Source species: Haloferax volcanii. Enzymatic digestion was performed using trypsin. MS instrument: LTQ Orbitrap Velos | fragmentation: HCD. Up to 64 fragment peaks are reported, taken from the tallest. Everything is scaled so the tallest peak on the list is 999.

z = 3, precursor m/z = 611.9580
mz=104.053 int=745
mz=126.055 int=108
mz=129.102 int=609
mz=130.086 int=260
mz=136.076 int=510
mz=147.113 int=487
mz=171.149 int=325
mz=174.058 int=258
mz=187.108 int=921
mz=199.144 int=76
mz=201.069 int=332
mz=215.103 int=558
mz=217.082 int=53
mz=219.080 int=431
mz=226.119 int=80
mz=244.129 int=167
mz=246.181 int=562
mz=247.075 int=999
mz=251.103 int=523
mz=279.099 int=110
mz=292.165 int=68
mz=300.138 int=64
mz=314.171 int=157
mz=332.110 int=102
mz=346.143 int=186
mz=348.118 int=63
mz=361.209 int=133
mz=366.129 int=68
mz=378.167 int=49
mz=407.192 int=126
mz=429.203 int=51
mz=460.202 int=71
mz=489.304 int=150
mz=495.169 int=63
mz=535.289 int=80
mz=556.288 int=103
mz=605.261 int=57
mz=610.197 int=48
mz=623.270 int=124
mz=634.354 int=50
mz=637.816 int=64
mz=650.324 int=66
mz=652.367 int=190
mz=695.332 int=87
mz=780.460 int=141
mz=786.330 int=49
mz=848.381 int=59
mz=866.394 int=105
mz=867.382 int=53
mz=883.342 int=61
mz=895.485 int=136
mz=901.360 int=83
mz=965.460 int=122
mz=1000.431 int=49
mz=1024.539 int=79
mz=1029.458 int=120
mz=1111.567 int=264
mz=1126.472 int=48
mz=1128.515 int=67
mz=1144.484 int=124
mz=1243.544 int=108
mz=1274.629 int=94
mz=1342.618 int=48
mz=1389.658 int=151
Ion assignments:
147.11	y(1)
246.18	y(2)
361.21	y(3)
489.30	y(4)
652.37	y(5)
780.46	y(6)
895.49	y(7)
1024.54	y(8)
1111.57	y(9)
556.29	y(9)^2+
1274.63	y(10)
637.82	y(10)^2+
1389.66	y(11)
695.33	y(11)^2+
247.08	b(2)
346.14	b(3)
129.10	y(1)-H2O
130.09	y(1)-NH3
634.35	y(5)-H2O
786.33	b(13)-NH3^2+
219.08	a(2)
171.15	internal VV-CO
187.11	internal DV-CO
199.14	internal VV
215.10	internal DV
217.08	internal SE
244.13	internal DK
251.10	internal YS
279.10	internal DY
292.17	internal KY
314.17	internal DVV
332.11	internal SED
348.12	internal DYS-H2O
366.13	internal DYS
378.17	internal VDY
407.19	internal DKY
460.20	internal SEDK
535.29	internal DKYK
104.05	imm. M
136.08	imm. Y
Sequence: MDVVDYSEDKYKDVK
Probability: 99%
Modified residues: none; Elemental formula: C80H124N18O29S; Error: +1.1 ppm; Order taken from the database: M1-D2